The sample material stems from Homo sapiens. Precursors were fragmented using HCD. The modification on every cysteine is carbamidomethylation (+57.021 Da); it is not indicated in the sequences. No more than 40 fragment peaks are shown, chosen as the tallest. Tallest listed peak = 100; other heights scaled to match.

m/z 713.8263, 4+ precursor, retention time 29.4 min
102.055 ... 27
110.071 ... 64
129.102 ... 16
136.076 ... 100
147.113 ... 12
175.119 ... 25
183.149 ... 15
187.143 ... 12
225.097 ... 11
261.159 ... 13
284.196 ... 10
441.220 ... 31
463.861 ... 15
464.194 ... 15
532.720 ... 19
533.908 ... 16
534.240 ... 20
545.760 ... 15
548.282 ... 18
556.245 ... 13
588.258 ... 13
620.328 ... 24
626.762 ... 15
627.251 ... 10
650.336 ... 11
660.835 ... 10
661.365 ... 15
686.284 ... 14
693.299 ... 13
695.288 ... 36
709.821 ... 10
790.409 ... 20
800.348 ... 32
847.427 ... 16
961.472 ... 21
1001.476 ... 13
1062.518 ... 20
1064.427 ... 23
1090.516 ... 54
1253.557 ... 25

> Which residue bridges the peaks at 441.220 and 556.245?
The gap comes to 115.025. The residue that fits is aspartate (D), residue mass 115.027.

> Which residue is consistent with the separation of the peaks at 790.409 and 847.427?
A difference of 57.018 is observed; it matches glycine (G), residue mass 57.021.

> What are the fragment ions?
175.119 = y1, 441.220 = y3, 556.245 = y4, 693.299 = y5, 1064.427 = y8, 532.720 = y8^2+, 626.762 = y10^2+, 695.288 = y11^2+, 463.861 = y11^3+, 533.908 = y13^3+, 588.258 = y14^3+, 548.282 = b4, 661.365 = b5, 790.409 = b6, 847.427 = b7, 961.472 = b8, 1090.516 = b9, 545.760 = b9^2+, 686.284 = y11-H2O^2+, 1062.518 = a9, 225.097 = internal HS, 102.055 = E immonium, 110.071 = H immonium, 136.076 = Y immonium, 464.194 = y11^3+ isotope, 534.240 = y13^3+ isotope

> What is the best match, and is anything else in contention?
YRLDLEGNEYPIHSTPNCHDHER - 99%

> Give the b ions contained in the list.
b4, b5, b6, b7, b8 and b9.

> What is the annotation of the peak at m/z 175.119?
At m/z 175.119 the ion is y1, which denotes the last residue (R), charge 1+.